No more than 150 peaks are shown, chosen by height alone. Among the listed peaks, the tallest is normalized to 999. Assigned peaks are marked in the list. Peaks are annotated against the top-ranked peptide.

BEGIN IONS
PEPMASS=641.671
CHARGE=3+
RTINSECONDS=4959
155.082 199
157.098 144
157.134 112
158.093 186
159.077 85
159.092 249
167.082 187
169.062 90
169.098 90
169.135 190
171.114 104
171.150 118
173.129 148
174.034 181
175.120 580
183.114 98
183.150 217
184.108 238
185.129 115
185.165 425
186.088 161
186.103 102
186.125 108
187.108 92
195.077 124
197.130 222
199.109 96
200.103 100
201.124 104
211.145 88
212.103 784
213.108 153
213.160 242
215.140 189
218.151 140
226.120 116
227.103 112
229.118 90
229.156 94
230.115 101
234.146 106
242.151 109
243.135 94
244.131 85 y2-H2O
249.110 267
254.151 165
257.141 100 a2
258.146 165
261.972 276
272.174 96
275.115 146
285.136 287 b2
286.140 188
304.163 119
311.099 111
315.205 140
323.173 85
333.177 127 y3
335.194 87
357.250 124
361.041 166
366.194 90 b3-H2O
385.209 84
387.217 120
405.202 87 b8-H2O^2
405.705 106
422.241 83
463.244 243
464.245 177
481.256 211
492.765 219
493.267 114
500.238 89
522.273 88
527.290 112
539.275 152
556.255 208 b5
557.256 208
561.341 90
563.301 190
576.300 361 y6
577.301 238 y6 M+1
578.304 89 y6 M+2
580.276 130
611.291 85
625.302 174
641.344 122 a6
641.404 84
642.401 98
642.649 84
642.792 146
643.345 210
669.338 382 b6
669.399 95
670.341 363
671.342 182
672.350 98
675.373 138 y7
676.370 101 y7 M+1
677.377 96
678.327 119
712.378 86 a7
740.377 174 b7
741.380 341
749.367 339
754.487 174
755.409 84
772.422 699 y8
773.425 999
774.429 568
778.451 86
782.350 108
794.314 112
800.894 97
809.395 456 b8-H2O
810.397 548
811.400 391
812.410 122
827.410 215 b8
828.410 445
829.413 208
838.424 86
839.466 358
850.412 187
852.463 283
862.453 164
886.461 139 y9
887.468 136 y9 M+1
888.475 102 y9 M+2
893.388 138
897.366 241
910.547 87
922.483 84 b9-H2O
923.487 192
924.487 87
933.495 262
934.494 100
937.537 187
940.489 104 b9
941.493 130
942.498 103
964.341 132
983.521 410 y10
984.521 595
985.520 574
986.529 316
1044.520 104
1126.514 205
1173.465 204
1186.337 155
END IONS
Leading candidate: HFVDGLASLPNPVGSVADK 0.98
PTMs: none
Elemental formula: C86H135N23O27
Theoretical neutral mass: 1921.9898 Da
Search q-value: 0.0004
Source protein: Amine oxidase domain-containing protein (CHLRE_12g560900v5, A0A2K3D5G7)
Location: 148-166
Stretches of unproven order: H1-F2, V3-G5, G14-V16, A17-K19

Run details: The material is from Chlamydomonas reinhardtii. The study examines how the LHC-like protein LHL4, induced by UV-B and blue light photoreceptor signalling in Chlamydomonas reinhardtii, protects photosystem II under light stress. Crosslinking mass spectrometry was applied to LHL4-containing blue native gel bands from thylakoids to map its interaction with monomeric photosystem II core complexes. Enzymatic digestion was performed using trypsin. Instrument used: Orbitrap Exploris 480.